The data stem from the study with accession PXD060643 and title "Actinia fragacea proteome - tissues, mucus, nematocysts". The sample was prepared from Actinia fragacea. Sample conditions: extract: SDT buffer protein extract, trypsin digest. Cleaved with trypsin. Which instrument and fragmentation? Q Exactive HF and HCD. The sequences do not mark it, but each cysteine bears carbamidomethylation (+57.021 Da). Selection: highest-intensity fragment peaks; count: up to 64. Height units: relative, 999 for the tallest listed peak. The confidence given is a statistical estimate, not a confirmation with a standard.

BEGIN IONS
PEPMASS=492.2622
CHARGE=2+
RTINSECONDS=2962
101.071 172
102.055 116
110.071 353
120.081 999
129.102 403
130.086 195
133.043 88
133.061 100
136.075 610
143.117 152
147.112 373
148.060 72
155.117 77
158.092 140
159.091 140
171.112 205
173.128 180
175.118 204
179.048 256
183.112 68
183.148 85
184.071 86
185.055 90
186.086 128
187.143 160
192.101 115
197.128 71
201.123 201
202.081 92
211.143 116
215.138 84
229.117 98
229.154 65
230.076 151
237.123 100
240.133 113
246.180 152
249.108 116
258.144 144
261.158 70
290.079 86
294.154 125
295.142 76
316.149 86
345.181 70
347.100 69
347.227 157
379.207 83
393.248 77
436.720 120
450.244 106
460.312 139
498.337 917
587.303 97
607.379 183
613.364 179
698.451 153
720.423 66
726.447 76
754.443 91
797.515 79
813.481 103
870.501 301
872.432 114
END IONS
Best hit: NDFFLTVK (0.99)
Mods: none
Elemental formula: C47H70N10O13
Monoisotopic mass: 982.5124 Da
Precursor mass error: -2.6 ppm
Bonds covered: 6 of 7
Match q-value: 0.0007
Marked peaks: 120.08 is F immonium; 129.10 is y_1-H2O; 147.11 is y_1; 130.09 is y_1-NH3; 607.38 is y_5; 347.23 is y_3; 246.18 is y_2; 230.08 is b_2; 460.31 is y_4; 202.08 is a_2; 754.44 is y_6; 229.15 is y_2-NH3